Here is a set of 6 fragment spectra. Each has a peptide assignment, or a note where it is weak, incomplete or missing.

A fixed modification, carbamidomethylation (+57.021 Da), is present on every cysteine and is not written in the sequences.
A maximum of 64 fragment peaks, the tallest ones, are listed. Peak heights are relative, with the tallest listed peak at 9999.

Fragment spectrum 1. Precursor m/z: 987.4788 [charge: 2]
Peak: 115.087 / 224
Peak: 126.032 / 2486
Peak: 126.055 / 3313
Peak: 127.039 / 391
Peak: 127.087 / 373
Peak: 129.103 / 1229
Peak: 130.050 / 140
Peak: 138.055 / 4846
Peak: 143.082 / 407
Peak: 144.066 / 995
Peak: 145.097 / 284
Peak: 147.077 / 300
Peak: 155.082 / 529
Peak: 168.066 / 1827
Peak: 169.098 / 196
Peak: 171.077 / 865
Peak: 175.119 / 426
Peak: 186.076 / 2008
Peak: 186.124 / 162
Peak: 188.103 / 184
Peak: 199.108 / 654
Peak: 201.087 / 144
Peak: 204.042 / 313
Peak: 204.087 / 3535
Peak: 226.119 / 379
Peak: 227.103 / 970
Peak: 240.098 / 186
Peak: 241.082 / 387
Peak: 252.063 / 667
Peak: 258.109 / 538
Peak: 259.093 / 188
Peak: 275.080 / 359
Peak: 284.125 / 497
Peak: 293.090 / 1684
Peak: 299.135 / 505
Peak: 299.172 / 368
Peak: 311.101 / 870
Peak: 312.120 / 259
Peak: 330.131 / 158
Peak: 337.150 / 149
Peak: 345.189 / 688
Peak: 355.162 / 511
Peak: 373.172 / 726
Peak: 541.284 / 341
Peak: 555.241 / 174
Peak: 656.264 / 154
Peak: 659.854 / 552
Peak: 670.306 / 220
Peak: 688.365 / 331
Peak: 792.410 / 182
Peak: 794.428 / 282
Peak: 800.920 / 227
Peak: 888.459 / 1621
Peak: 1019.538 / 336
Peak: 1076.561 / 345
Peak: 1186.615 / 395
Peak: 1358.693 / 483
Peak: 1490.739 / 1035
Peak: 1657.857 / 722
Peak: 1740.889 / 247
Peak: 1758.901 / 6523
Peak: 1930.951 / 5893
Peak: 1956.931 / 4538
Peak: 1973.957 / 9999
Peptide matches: not identified
Precursor neutral mass: 1972.943 Da

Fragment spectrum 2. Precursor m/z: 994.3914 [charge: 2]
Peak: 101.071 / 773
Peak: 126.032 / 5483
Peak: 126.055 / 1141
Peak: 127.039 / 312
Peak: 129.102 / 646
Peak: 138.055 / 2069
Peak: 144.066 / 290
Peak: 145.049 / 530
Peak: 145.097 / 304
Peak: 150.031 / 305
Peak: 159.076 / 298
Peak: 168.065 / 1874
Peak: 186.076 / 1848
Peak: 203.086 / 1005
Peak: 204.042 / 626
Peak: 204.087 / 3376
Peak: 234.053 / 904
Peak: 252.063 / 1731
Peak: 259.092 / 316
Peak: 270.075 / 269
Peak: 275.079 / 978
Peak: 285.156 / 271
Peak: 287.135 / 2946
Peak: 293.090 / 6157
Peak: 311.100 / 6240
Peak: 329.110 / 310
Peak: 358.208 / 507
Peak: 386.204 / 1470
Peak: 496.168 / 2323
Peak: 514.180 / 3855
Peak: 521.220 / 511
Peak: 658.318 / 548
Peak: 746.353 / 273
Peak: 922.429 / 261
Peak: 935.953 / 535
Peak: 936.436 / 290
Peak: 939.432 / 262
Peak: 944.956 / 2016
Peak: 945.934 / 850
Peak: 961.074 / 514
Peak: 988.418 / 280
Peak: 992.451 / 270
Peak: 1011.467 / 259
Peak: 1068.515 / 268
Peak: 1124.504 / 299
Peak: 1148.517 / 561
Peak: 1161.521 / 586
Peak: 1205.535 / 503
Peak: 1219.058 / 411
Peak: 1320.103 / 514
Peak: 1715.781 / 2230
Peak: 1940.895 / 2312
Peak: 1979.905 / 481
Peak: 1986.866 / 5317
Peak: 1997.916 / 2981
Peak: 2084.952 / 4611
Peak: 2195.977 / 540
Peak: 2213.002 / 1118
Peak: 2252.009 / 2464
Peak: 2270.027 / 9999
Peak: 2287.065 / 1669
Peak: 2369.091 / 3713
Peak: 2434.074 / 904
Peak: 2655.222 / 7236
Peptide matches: not identified
Precursor neutral mass: 1986.768 Da

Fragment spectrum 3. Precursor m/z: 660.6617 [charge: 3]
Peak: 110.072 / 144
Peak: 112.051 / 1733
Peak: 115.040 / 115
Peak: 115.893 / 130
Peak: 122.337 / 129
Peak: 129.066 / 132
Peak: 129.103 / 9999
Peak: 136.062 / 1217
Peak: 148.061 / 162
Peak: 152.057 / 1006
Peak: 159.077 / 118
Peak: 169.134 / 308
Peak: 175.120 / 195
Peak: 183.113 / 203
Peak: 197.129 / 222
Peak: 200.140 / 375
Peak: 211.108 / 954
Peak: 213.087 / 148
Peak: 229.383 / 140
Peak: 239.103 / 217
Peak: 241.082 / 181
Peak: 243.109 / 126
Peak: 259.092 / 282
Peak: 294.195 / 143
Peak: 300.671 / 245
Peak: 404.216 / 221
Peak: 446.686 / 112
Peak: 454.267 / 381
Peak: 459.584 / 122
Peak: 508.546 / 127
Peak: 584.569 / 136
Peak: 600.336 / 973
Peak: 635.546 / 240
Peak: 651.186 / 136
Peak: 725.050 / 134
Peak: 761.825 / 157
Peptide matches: no confident match
Precursor neutral mass: 1978.963 Da

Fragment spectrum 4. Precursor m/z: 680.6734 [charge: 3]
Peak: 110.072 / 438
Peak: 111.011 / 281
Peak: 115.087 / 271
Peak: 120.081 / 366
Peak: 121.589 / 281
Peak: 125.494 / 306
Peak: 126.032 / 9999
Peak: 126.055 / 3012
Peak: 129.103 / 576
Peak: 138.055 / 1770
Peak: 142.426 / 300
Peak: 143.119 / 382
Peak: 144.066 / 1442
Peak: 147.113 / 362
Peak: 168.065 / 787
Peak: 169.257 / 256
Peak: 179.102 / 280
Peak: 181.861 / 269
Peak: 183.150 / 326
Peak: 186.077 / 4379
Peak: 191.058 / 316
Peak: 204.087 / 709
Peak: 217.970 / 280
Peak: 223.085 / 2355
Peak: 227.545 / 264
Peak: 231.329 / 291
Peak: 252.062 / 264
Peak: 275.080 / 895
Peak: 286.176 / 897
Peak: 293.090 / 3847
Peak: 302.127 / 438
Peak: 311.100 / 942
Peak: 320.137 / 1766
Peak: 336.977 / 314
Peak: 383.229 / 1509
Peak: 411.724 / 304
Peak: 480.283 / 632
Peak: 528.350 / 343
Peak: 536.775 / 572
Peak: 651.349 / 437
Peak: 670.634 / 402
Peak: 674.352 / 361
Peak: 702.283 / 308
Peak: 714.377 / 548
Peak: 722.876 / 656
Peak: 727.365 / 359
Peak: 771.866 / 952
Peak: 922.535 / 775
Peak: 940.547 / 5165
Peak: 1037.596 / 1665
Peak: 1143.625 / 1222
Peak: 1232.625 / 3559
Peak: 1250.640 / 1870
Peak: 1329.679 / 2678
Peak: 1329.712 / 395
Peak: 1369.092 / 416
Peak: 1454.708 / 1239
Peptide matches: no reliable match
Precursor neutral mass: 2038.998 Da

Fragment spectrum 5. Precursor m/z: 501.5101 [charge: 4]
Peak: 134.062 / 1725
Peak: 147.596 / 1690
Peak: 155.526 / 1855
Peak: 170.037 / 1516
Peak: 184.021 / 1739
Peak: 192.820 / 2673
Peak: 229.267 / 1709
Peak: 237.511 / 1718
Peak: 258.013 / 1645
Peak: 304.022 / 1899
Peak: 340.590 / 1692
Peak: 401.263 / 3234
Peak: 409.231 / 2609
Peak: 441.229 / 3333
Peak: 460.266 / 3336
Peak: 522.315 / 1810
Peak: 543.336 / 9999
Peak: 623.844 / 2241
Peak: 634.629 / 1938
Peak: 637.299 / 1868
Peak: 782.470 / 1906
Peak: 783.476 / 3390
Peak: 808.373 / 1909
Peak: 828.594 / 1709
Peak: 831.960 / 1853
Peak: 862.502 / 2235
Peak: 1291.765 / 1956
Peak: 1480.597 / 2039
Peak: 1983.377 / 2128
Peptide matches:
1) DNNQLTAAQQHFLIHPR	good
Modifications: none
Mass error: -1.0 ppm
Bonds covered: 5 of 16
Precursor neutral mass: 2002.011 Da
Order not fixed by the main ion series: D1-A7, A8-Q10, F12-L13, H15-R17
Labelled peaks: 409.231 = y3, 522.315 = y4, 782.470 = y6, 460.266 = y7++, 623.844 = y10++

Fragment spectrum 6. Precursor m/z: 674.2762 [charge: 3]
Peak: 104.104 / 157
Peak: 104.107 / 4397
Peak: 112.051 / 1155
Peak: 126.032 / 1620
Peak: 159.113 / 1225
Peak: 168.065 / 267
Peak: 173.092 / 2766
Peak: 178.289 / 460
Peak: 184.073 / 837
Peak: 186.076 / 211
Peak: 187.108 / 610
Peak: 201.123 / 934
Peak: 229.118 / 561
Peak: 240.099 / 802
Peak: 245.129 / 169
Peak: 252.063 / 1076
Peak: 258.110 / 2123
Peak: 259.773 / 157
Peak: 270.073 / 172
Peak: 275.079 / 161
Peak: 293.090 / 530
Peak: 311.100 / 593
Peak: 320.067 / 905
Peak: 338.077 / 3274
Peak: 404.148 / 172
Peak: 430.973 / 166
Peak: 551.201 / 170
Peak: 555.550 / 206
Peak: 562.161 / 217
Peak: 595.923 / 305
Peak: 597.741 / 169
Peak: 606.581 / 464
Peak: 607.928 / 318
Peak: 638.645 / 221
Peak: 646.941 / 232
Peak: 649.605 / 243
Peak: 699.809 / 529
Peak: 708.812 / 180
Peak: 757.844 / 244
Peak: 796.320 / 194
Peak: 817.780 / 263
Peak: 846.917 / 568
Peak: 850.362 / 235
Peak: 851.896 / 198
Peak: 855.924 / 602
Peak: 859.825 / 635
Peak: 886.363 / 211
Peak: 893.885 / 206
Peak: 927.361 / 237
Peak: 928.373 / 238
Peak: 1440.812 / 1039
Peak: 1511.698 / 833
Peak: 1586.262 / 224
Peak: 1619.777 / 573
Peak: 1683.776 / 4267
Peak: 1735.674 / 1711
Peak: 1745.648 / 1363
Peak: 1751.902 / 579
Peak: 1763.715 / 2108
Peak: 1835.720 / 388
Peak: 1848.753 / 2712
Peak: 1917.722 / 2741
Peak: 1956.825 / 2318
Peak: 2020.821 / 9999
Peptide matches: no reliable match
Precursor neutral mass: 2019.807 Da

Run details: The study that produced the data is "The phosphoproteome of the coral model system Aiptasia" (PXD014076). The analysed material came from Exaiptasia diaphana. For digestion, trypsin was used. These are deconvoluted peaks, so an ion of higher charge, the precursor included, can appear at its 1+ m/z.